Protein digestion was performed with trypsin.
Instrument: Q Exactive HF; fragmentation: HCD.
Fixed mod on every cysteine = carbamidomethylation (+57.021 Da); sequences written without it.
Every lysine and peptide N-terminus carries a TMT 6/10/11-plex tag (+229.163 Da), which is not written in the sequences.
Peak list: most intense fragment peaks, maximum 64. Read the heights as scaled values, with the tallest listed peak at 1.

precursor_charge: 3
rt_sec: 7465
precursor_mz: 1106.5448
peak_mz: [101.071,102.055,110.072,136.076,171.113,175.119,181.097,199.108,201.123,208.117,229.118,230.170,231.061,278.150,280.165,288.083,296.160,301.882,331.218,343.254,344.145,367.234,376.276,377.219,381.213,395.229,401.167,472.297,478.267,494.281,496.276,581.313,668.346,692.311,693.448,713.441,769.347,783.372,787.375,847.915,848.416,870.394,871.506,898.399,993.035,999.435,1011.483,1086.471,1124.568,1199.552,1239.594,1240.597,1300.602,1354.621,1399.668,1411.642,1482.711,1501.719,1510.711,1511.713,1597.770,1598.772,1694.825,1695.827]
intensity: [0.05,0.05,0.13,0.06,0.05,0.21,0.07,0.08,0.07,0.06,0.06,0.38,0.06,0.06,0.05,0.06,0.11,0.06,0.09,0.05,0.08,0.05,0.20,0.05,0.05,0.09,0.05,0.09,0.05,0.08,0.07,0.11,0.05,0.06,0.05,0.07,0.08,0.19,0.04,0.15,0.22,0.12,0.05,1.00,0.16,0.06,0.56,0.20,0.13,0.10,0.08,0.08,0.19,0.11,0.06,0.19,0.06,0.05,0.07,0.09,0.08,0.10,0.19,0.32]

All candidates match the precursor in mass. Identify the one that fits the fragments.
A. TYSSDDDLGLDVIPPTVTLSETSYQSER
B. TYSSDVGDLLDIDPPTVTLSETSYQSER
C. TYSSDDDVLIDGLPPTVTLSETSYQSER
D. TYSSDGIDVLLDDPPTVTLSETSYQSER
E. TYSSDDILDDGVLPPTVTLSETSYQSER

E, which is TYSSDDILDDGVLPPTVTLSETSYQSER.

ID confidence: confident, 99%
Fragment annotation: Q immonium 101.071, E immonium 102.055, Y immonium 136.076, int PT-CO 171.113, y1 175.119, int PT-H2O 181.097, int PT 199.108, int TV 201.123, int DI 229.118, whole tag 230.170, int DD 231.061, int PPT-H2O 278.150, int DDG 288.083, int PPT 296.160, b1 331.218, int DDI 344.145, int GVLP 367.234, int PPTV 395.229, int LDDG 401.167, b2 494.281, int PPTVT 496.276, b3 581.313, b4 668.346, y6 769.347, b5 783.372, y15(2+) 847.915, y15(2+) 13C 848.416, y7 870.394, b6 898.399, y8 999.435, b7 1011.483, y9 1086.471, b8 1124.568, y10 1199.552, b9 1239.594, b9 13C 1240.597, y11 1300.602, b10 1354.621, y12 1399.668, b11 1411.642, y13-H2O 1482.711, b12 1510.711, b12 13C 1511.713, y14 1597.770, y14 13C 1598.772, y15 1694.825, y15 13C 1695.827